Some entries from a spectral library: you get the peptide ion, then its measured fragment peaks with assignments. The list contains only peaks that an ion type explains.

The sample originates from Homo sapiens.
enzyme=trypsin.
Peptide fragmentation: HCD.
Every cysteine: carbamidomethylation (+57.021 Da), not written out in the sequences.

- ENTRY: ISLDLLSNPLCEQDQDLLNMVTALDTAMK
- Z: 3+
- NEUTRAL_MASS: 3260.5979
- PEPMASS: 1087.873
m/z, intensidad [%], asignación
227.1758, 18, int LL
228.1341, 14, int LN
229.1188, 15, int LD
278.1535, 18, y2
286.1759, 23, int TAL
296.1974, 13, b3-18
316.1508, 25, int SLD
342.2022, 29, int LDL
349.1909, 17, y3
359.1200, 14, int DQD
411.2263, 26, b4-18
429.2369, 52, b4
450.2375, 39, y4
524.3104, 36, b5-18
542.3213, 38, b5
565.2648, 42, y5
655.4091, 15, b6
678.3501, 38, y6
749.3876, 46, y7
850.4346, 100, y8
856.4830, 26, b8
949.5059, 71, y9
1080.5438, 45, y10
1194.5857, 77, y11
1307.6720, 36, y12
Match confidence: 98%

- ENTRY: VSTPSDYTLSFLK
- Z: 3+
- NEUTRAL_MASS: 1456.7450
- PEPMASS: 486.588
m/z, intensidad [%], asignación
120.0807, 19, immonium F
129.1019, 27, y1-18
130.0863, 12, y1-17
136.0754, 100, immonium Y
147.1124, 29, y1
207.1125, 7, int SF-28
235.1068, 8, int SF
260.1958, 25, y2
270.1438, 11, b3-18
282.1080, 10, int PSD-18
300.1177, 50, int PSD
330.1804, 11, int LSF-18
348.1908, 6, int LSF
407.2637, 17, y3
494.2962, 75, y4
576.8015, 18, y10-18(2+)
577.3015, 22, y10-18(2+) M+1
607.3788, 70, y5
708.4273, 44, y6
871.4835, 7, y7
1055.5397, 9, y9-18
1073.5427, 7, y9
Match confidence: 99%

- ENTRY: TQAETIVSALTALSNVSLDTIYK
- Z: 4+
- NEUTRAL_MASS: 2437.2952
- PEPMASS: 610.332
m/z, intensidad [%], asignación
173.0923, 20, int TA
173.1287, 18, int LS-28
187.1437, 11, int TI-28
197.1285, 13, int TI-18
201.1232, 17, int LS
202.0820, 12, int SN
215.1396, 13, int TI
230.1138, 42, b2
268.1656, 18, int ALT-18
284.1240, 12, b3-17
286.1765, 11, int ALT
301.1512, 19, b3
310.1760, 38, y2
330.1661, 11, int LDT
417.2005, 13, int SLDT
423.2639, 9, y3
430.1925, 12, b4
513.2252, 17, b5-18
524.3119, 17, y4
531.2393, 19, b5
626.3140, 28, b6-18
639.3356, 36, y5
644.3260, 29, b6
752.4202, 33, y6
812.4145, 11, b8-18
839.4509, 100, y7
883.4521, 9, b9-18
938.5194, 15, y8
1052.5726, 9, y9
1139.5981, 24, y10
Match confidence: 99%

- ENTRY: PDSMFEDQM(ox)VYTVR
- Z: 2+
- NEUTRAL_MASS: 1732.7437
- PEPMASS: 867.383
m/z, intensidad [%], asignación
175.1199, 33, y1
185.0937, 15, a2
213.0890, 57, b2
282.1104, 13, b3-18
300.1220, 100, b3
375.2382, 42, y3
403.1654, 15, a4
413.1548, 10, b4-18
431.1618, 31, b4
538.3010, 42, y4
637.3725, 14, y5
707.2711, 11, b6
720.4111, 12, y6-64
784.4046, 16, y6
848.4702, 12, y7-64
912.4658, 43, y7
963.4991, 31, y8-64
1027.4983, 49, y8
1092.5430, 57, y9-64
1156.5420, 59, y9
1303.6064, 41, y10
1521.6724, 15, y12
Match confidence: 99%